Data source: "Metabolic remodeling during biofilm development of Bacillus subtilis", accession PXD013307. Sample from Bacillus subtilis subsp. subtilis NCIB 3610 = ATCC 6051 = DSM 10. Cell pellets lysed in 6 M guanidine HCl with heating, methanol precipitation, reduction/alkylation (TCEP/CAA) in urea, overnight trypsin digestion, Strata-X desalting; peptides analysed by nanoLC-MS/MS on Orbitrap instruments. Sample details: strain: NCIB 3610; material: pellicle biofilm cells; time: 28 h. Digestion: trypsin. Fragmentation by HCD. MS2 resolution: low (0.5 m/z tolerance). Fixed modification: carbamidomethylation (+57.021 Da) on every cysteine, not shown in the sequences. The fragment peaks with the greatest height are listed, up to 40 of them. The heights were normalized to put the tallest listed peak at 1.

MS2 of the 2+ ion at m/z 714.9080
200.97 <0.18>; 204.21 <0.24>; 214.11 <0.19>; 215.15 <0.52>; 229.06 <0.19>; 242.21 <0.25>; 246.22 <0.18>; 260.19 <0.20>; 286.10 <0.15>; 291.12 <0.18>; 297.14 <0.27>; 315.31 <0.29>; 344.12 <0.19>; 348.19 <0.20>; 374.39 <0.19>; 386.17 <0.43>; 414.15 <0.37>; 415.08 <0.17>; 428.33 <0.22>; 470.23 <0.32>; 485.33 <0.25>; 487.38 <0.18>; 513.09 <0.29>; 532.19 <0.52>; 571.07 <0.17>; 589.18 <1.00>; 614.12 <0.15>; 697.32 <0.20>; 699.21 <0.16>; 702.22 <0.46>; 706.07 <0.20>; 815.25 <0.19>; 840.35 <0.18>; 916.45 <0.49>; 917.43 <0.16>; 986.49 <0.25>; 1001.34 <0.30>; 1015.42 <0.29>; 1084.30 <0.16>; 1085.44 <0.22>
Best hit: KGEVVTIIGPSGSGK - 99%
Formula: C62H109N17O21
Error: +2.1 ppm
Matched intensity: 57%
Cleavages seen: 10 of 14
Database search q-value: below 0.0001
From protein: L-cystine import ATP-binding protein TcyN (tcyN, O34900)
Location: 26-40
Peaks accounted for: 204.21 is y2 +GK | 291.12 is y3 +S | 348.19 is y4 +G | 532.19 is y6 +PS | 589.18 is y7 +G | 702.22 is y8 +I | 815.25 is y9 +I | 916.45 is y10 +T | 1015.42 is y11 +V | 315.31 is b3 +KGE | 414.15 is b4 +V | 513.09 is b5 +V | 614.12 is b6 +T | 840.35 is b8 +II | 297.14 is b3-H2O | 386.17 is a4 | 485.33 is a5 | 706.07 is p-H2O²⁺ | 917.43 is y10 isotope